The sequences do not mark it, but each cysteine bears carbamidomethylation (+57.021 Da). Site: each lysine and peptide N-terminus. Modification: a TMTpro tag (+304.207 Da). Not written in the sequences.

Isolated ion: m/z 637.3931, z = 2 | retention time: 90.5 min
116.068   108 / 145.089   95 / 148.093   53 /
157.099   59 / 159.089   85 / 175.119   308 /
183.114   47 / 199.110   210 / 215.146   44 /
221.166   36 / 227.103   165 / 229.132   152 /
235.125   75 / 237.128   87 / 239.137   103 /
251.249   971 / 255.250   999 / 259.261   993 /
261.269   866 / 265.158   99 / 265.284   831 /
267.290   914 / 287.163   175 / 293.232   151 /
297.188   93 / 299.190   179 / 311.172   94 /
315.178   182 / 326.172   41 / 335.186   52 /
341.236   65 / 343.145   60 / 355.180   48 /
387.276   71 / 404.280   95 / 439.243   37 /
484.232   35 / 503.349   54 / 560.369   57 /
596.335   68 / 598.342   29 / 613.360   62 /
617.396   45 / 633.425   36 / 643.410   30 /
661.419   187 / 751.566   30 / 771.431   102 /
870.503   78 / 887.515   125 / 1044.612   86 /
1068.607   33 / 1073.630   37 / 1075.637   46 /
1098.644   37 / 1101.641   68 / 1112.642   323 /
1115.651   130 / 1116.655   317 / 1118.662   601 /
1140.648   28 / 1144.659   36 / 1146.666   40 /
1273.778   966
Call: VVGTPEVLR (good, 90%)
Modifications: only the fixed ones; Elemental formula: C51[13C]7H101N13[15N]2O16; Backbone bonds with an ion: 6 of 8; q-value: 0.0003; Protein's organism: Cricetulus griseus; Precursor neutral mass: 1272.772 Da; Residues the ladder does not order: P5-E6, V7-L8
Fragment matches: y1 = 175.119, y3 = 387.276, b1 = 404.280, b2 = 503.349, b3 = 560.369, y5-NH3 = 596.335, y5 = 613.360, a4 = 633.425, b4-H2O = 643.410, b4 = 661.419, y7 = 771.431, y8 = 870.503, b6 = 887.515, precursor = 1273.778

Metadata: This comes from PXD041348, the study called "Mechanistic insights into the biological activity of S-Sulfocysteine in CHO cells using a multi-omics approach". Material from Cricetulus griseus was analysed. Sample conditions: run type: fraction series; strain: CHO-K1 GS; material: cells; extract: tryptic peptides, high pH reversed-phase fraction; fraction: fraction 3. Digestion: trypsin. Analysis was carried out on timsTOF Pro.